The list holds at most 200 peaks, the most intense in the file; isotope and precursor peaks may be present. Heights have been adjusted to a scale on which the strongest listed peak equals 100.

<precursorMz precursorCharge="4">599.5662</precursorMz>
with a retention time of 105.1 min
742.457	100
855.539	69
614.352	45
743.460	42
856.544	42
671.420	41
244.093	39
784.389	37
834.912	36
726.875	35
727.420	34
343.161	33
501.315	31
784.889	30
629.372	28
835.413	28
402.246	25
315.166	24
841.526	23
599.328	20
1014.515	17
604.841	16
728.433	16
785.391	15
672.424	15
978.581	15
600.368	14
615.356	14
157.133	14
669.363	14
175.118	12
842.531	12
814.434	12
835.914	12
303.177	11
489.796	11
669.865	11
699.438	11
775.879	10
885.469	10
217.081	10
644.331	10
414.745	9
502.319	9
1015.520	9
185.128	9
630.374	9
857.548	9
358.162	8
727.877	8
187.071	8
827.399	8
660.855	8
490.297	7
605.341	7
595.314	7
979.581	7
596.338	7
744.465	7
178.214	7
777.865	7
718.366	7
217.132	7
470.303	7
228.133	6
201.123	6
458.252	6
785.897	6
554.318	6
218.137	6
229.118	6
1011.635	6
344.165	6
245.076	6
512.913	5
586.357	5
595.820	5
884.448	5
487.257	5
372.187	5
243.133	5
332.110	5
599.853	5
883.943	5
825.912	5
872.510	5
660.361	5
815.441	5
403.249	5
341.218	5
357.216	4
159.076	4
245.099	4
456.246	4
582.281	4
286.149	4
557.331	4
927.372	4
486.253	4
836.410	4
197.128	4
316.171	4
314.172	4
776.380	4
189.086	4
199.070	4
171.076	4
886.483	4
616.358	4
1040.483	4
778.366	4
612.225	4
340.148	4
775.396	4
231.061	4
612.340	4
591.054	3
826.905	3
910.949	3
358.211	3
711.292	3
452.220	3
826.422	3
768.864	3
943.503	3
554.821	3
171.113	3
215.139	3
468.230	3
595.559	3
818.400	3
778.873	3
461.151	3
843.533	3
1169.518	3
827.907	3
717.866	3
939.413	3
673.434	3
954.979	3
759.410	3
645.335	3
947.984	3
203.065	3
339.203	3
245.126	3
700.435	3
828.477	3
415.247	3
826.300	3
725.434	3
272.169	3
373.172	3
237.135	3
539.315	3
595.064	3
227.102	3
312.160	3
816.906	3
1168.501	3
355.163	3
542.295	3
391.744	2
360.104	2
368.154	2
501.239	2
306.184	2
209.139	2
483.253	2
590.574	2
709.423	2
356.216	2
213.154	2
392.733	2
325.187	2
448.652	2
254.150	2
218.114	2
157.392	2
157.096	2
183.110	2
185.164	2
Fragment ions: 175.118: y1, 303.177: y2, 402.246: y3, 501.315: y4, 629.372: y5, 742.457: y6, 841.526: y7, 978.581: y8, 489.796: y8(2+), 554.318: y9(2+), 604.841: y10(2+), 669.363: y11(2+), 726.875: y12(2+), 784.389: y13(2+), 834.912: y14(2+), 357.216: b3, 557.331: b5, 614.352: b6, 828.477: b8, 414.745: b8(2+), 943.503: b9, 777.865: b14(2+), 827.399: b15(2+), 883.943: b16(2+), 286.149: y2-NH3, 725.434: y6-NH3, 660.361: y11-H2O(2+), 660.855: y11-NH3(2+), 717.866: y12-H2O(2+), 718.366: y12-NH3(2+), 775.879: y13-NH3(2+), 825.912: y14-H2O(2+), 339.203: b3-H2O, 539.315: b5-H2O, 596.338: b6-H2O, 709.423: b7-H2O, 768.864: b14-H2O(2+), 818.400: b15-H2O(2+), 586.357: a6, 595.064: p-H2O(4+), 595.314: p-NH3(4+), 171.113: int(GL), 189.086: int(TD-CO), 197.128: int(LT-H2O), 199.070: int(TD-H2O), 201.123: int(LS), 203.065: int(DD-CO), 209.139: int(HV-CO), 215.139: int(LT), 217.081: int(TD), 228.133: int(QV), 229.118: int(LD), 231.061: int(DD), 237.135: int(HV), 245.076: int(DE), 332.110: int(TDD), 341.218: int(VLQ), 360.104: int(DDE), 368.154: int(TEH), 373.172: int(DLSG), 461.151: int(TDDE), 403.249: y3 isotope, 415.247: b8(2+) isotope, 490.297: y8(2+) isotope, 502.319: y4 isotope, 554.821: y9(2+) isotope, 595.559: p-NH3(4+) isotope, 605.341: y10(2+) isotope, 615.356: b6 isotope, 616.358: b6 2nd isotope, 630.374: y5 isotope, 669.865: y11(2+) isotope, 743.460: y6 isotope, 744.465: y6 2nd isotope, 776.380: y13-NH3(2+) isotope, 778.366: b14(2+) isotope, 778.873: b14(2+) 2nd isotope, 784.889: y13(2+) isotope, 785.391: y13(2+) 2nd isotope, 785.897: y13(2+) 3rd isotope, 827.907: b15(2+) isotope, 835.413: y14(2+) isotope, 835.914: y14(2+) 2nd isotope, 836.410: y14(2+) 3rd isotope, 842.531: y7 isotope, 843.533: y7 2nd isotope, 884.448: b16(2+) isotope, 979.581: y8 isotope
First choice: KLDLSGLTDDETEHVLQVVQR
Certainty: near certain, 99%
Other contenders: none close
Mods: none
Chemical formula: C102H171N29O37
Calculated mass: 2394.2391 Da
Mass error: -1.4 ppm
Explained intensity: 56%
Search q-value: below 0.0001
From protein: Rab effector MyRIP (MYRIP, Q8NFW9)
Organism: Homo sapiens
Precursor neutral mass: 2394.236 Da
Residues the ladder does not order: K1-D3, L4-S5

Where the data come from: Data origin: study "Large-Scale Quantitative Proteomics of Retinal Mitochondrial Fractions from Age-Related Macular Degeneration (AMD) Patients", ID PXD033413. The sample analysed here came from Homo sapiens. Sample details: material: retinal pigment epithelium, organelle-enriched fraction; clinical group: early AMD (Minnesota Grading System stage 2). Proteins were subjected to digestion with trypsin. What were the spectra measured on? Orbitrap Fusion Lumos.